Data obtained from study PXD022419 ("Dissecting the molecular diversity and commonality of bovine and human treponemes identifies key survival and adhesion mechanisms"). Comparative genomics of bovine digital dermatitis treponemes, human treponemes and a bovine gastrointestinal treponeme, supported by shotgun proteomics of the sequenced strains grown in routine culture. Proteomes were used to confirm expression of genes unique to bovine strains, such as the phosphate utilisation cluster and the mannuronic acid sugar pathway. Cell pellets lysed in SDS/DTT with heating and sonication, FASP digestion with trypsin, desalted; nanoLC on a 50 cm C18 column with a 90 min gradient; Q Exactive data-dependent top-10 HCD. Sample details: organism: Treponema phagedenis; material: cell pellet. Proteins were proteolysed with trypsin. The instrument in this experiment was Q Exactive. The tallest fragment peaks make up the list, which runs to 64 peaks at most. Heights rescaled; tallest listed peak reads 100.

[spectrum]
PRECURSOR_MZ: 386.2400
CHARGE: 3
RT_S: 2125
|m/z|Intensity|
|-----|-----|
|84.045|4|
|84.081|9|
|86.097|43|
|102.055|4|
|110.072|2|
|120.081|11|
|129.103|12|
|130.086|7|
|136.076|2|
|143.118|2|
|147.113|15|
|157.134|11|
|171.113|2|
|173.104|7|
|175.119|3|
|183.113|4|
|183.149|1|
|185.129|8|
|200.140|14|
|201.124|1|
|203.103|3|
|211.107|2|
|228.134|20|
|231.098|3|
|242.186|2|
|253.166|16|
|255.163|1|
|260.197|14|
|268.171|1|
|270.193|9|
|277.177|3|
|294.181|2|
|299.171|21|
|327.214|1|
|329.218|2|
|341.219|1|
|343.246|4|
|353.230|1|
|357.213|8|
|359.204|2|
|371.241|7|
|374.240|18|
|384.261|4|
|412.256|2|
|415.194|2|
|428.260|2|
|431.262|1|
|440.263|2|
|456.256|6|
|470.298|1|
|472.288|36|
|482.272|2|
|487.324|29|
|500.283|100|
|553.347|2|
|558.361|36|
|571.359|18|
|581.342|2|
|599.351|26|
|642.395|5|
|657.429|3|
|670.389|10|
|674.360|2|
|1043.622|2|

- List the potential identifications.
  1. LRTEVALNIK	0.99

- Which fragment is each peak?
  imm(E-18) (84.05), imm(K-17) (84.08), imm(L/I) (86.10), imm(E) (102.06), y1-18 (129.10), y1-17 (130.09), VA-28 internal (143.12), y1 (147.11), AL-28 internal (157.13), VA internal (171.11), AL internal (185.13), LN-28 internal (200.14), TE-28 internal (203.10), LN internal (228.13), TE internal (231.10), y2-18 (242.19), b2-17 (253.17), y2 (260.20), b2 (270.19), ALN internal (299.17), y6^2 (329.22), LNI internal (341.22), a3 (343.25), b3-18 (353.23), y3-17 (357.21), b3 (371.24), y3 (374.24), ALNI internal (412.26), y4-17 (470.30), a4 (472.29), b4-18 (482.27), y4 (487.32), b4 (500.28), y5 (558.36), a5 (571.36), b5-18 (581.34), b5 (599.35), a6 (642.40), y6 (657.43), b6 (670.39), y9 (1043.62)